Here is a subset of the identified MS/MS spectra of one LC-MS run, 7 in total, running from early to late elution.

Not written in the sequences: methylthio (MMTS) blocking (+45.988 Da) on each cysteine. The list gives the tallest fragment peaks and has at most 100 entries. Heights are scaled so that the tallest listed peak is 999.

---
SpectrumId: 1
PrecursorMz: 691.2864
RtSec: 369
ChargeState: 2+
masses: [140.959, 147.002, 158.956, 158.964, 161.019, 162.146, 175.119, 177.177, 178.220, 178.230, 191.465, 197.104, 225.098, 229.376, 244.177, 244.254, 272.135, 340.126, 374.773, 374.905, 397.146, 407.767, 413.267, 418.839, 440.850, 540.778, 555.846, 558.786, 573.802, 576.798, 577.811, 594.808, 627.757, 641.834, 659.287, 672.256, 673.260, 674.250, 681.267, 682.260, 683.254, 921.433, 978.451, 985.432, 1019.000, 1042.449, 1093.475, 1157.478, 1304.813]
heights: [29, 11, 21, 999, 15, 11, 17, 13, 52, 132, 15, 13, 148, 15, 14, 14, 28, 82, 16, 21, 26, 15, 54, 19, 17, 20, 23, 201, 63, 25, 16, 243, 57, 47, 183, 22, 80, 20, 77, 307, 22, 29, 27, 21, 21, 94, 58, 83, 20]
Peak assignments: y1 (175.119); y10 (985.432); y11 (1042.449); y12 (1157.478); b2 (225.098); b3 (340.126); b4 (397.146); y10-CH4SO (921.433); y11-CH4SO (978.451); y12-CH4SO (1093.475); a2 (197.104); parent-CH4SO++ (659.287)
ID: SHDGPGGNM[+15.9949]GSGHR, 90%
Modified residues: oxidation on M9
Explained intensity: 22%
Protein: Serine/threonine-protein phosphatase 1 regulatory subunit 10 (Ppp1r10, Q80W00)
Position in protein: 767-780

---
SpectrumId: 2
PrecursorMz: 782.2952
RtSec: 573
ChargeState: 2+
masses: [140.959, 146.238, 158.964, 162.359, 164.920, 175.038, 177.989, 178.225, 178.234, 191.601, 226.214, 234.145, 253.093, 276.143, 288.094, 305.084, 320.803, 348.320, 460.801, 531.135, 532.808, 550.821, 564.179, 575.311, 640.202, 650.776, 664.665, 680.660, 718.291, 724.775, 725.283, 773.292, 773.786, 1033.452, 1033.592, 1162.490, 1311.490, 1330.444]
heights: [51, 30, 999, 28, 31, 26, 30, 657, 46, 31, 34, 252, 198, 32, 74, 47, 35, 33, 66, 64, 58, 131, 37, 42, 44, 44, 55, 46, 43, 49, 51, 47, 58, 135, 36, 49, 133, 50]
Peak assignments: y2 (234.145); y10 (1033.452); y11 (1162.490); y12 (1311.490); y13++ (724.775); b2 (253.093); b4 (531.135); b12 (1330.444); parent-H2O++ (773.292); parent-NH3++ (773.786); y13++ iso1 (725.283)
ID: DHCEHQGTSSSDSK, 90%
Modified residues: only the fixed ones
Explained intensity: 28%
Protein: Transcriptional protein SWT1 (Swt1, Q9DBQ9)
Position in protein: 305-318

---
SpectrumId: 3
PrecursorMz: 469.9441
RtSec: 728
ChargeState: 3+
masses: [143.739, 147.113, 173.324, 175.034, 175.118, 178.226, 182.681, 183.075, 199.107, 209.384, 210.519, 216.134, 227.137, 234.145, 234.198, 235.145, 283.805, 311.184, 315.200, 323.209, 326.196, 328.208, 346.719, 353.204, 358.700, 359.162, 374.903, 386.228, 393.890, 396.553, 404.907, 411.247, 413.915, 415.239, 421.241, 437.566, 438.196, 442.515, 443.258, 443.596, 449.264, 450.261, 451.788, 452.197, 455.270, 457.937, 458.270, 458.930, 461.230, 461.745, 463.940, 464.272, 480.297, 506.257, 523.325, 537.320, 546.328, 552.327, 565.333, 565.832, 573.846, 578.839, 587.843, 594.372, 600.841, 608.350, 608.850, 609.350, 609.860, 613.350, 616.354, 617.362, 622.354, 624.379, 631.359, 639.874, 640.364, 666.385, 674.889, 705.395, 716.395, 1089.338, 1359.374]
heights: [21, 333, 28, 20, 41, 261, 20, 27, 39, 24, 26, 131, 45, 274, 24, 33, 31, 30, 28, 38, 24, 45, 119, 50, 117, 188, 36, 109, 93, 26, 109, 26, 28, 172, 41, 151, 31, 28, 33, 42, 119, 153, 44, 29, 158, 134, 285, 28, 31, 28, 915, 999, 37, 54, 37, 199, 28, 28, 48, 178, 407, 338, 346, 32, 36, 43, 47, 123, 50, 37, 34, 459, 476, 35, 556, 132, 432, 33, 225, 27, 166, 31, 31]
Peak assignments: y1 (147.113); y2 (234.145); y6 (506.257); y8 (716.395); y8++ (358.700); b6++ (346.719); b8++ (451.788); b9++ (480.297); b11++ (537.320); b12++ (587.843); b13++ (631.359); y2-H2O (216.134); y13-H2O++ (617.362); b3-NH3 (353.204); b4-NH3 (450.261); b5-H2O (546.328); b12-H2O++ (578.839); b13-H2O++ (622.354); parent-H2O+++ (463.940); parent-NH3+++ (464.272); int GRP (311.184); int PPK (323.209)
ID: RGRPPKPLGGGTSK, 90%
Modified residues: none
Explained intensity: 55%
Protein: Sister chromatid cohesion protein PDS5 homolog B (Pds5b, Q4VA53)
Position in protein: 1288-1301

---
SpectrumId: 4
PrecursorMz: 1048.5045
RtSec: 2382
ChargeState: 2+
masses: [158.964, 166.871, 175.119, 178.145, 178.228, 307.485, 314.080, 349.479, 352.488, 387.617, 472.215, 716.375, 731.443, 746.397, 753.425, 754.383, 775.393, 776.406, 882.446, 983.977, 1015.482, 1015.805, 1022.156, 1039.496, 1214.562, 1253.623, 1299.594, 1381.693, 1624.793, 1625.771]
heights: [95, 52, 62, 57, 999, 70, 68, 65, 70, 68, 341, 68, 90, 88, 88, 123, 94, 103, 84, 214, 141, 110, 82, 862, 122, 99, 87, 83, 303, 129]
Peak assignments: y1 (175.119); y7 (754.383); y8 (882.446); y11 (1253.623); y12 (1381.693); y14 (1624.793); y17++ (983.977); b4 (472.215); b10 (1214.562); parent-H2O++ (1039.496)
ID: ERADNEKLEEQPGEQAPR, 90%
Modified residues: none
Explained intensity: 47%
Protein: Hepatoma-derived growth factor-related protein 2 (Hdgfl2, Q3UMU9)
Position in protein: 565-582

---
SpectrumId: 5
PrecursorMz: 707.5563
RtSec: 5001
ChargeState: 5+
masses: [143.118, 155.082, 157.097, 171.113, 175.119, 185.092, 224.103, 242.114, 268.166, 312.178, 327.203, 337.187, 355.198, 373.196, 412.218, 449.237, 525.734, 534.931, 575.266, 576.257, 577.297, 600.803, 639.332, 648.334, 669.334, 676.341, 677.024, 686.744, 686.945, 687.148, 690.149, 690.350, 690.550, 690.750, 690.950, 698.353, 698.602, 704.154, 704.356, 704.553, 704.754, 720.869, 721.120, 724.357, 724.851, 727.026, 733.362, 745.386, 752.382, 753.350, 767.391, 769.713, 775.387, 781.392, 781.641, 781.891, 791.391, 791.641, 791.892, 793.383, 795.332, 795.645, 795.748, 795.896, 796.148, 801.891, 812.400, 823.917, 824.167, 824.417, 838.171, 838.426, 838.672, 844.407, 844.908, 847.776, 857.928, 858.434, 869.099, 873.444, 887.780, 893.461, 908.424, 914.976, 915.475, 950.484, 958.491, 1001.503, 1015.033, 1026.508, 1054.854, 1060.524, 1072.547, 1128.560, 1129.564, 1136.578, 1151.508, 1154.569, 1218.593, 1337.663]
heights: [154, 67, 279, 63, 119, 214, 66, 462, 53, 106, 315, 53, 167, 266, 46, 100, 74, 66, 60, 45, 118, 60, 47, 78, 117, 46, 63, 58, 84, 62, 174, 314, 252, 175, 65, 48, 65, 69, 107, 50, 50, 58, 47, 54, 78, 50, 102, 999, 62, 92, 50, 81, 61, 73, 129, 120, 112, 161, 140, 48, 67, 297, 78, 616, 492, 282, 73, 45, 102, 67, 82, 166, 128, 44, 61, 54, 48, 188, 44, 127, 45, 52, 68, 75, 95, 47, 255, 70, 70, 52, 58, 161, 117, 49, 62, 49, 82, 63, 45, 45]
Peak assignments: y1 (175.119); y2 (312.178); y3 (449.237); y4 (577.297); y5 (648.334); y6 (745.386); y6++ (373.196); y7 (873.444); y8 (1001.503); y9 (1129.564); y10++ (600.803); y11 (1337.663); y11++ (669.334); y12++ (733.362); y13++ (801.891); y13+++ (534.931); y14++ (858.434); y15++ (914.976); y16++ (958.491); y16+++ (639.332); y17++ (1015.033); y17+++ (677.024); y18++ (1072.547); y19++ (1136.578); y20+++ (795.748); y22+++ (847.776); y23+++ (893.461); y30+++ (1060.524); y33^5 (690.149); b2 (185.092); b3 (242.114); b4 (355.198); b5 (412.218); b13++ (525.734); b14++ (575.266); b17++ (753.350); b22+++ (690.350); b27+++ (887.780); y12-NH3++ (724.851); y13-NH3++ (793.383); b3-H2O (224.103); b4-H2O (337.187); b19-H2O++ (844.407); b22-NH3++ (1026.508); a2 (157.097); a4 (327.203); parent-NH3^5 (704.154); int GL-CO (143.118); int PG (155.082); int GL (171.113); int PGL (268.166); parent-NH3^5 iso1 (704.356); parent-NH3^5 iso2 (704.553); parent-NH3^5 iso3 (704.754); b19-H2O++ iso1 (844.908); y15++ iso1 (915.475)
ID: SPGLGGGEGGSHGVIQDLSLLHQHAQQQPAQHHR, 99%
Modified residues: none
Explained intensity: 61%
Protein: Zinc finger protein 281 (Znf281, Q99LI5)
Position in protein: 159-192

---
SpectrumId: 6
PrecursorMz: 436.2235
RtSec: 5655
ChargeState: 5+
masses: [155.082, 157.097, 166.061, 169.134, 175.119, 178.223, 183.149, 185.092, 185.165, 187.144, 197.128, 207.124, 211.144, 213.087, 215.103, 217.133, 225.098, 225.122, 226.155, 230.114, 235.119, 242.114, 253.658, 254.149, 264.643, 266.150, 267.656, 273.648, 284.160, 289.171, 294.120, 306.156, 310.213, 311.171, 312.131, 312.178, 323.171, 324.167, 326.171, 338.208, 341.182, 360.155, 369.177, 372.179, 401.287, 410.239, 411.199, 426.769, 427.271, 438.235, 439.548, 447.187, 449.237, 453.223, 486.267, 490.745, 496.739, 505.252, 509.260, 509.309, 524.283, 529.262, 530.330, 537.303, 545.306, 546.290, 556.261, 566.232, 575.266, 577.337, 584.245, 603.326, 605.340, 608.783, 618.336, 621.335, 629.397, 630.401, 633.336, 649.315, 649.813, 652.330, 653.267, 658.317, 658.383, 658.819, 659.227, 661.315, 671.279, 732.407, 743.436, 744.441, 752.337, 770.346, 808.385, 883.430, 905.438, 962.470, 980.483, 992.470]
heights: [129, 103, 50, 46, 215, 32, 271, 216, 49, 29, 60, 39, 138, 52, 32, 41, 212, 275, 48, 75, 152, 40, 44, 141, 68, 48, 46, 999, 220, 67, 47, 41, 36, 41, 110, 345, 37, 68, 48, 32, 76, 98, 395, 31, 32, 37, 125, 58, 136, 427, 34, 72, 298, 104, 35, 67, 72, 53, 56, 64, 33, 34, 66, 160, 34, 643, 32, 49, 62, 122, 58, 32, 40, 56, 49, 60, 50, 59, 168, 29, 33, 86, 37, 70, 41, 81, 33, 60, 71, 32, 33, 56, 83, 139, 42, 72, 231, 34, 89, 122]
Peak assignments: y1 (175.119); y2 (312.178); y3 (449.237); y3++ (225.122); y4 (546.290); y4++ (273.648); y5 (661.315); y6 (808.385); y7 (905.438); y7++ (453.223); y8 (992.470); y8++ (496.739); y10++ (608.783); y11++ (658.317); y13+++ (509.260); b2 (185.092); b3 (284.160); b5 (438.235); b6 (537.303); b7 (652.330); y4-NH3 (529.262); y9-H2O++ (556.261); y11-H2O++ (649.315); b3-H2O (266.150); a2 (157.097); a5 (410.239); a6 (509.309); int PG (155.082); int PV-CO (169.134); int PI-CO (183.149); int PV (197.128); int PH-CO (207.124); int PI (211.144); int DP (213.087); int VD (215.103); int SH (225.098); int PH (235.119); int VPG (254.149); int SHS-H2O (294.120); int VSH-H2O (306.156); int PIV (310.213); int SHS (312.131); int VSH (324.167); int DPI (326.171); int PFD (360.155); int PGVD (369.177); int PHH (372.179); int VSHS (411.199); int SPFD (447.187); int PIVSHS (621.335); y11-H2O++ iso1 (649.813); y11++ iso1 (658.819)
ID: SPVPGVDPIVSHSPFDPHHR, 99%
Modified residues: none
Explained intensity: 73%
Protein: Nuclear receptor corepressor 1 (Ncor1, Q60974)
Position in protein: 1540-1559

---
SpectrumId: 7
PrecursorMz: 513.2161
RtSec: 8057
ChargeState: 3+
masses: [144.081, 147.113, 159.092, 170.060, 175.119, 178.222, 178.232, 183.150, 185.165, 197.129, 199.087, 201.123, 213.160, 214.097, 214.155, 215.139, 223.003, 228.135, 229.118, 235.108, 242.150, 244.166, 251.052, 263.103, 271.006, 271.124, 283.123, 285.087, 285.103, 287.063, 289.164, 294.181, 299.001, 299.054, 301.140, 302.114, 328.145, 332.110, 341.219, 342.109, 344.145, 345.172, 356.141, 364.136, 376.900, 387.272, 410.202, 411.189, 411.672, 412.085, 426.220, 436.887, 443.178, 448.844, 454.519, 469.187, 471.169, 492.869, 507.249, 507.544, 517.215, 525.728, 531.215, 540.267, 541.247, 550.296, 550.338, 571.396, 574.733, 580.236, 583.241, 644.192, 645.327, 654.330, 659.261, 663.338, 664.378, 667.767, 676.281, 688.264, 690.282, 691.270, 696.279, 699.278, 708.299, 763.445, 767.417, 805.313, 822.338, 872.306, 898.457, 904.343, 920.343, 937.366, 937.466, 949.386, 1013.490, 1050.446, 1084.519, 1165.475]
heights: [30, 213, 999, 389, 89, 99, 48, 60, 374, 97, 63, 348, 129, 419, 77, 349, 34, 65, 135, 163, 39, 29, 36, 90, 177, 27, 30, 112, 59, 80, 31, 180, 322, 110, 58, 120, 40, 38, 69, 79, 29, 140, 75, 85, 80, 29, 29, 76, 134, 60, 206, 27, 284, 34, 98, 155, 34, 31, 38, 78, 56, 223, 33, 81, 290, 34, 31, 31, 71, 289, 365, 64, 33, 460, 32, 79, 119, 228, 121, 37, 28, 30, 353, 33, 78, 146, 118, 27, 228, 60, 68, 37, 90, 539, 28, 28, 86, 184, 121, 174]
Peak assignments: y1 (147.113); y2 (294.181); y3 (443.178); y4 (580.236); y5 (708.299); y6 (822.338); y6++ (411.672); y7 (937.366); y7++ (469.187); y8 (1050.446); y8++ (525.728); y9 (1165.475); y9++ (583.241); y10++ (676.281); y5-NH3 (691.270); y6-NH3 (805.313); y7-NH3 (920.343); y8-NH3++ (517.215); y9-NH3++ (574.733); y10-NH3++ (667.767); a2 (345.172); parent-NH3+++ (507.544); int DL-CO (201.123); int DL (229.118); int HC (287.063); int WD (302.114); int DLD (344.145); Imm-W (159.092)
ID: WWDLDNQHCFK, 99%
Modified residues: only the fixed ones
Explained intensity: 44%
Protein: WD repeat-containing protein 3 (Wdr3, Q8BHB4)
Position in protein: 175-185

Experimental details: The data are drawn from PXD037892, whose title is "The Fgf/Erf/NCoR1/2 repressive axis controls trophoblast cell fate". The biological material was derived from Mus musculus. Experimental condition: strain: TSGFP trophoblast stem cell line; material: trophoblast stem cells; genotype: Tbl1x-3xFlag overexpression; treatment: PD0325901; dose: 3 µM; extract: anti-FLAG co-immunoprecipitation of nuclear extract, on-bead digest; method: Orbitrap Fusion Lumos. The protein sample was treated with trypsin for digestion. The peptide ions were fragmented by HCD.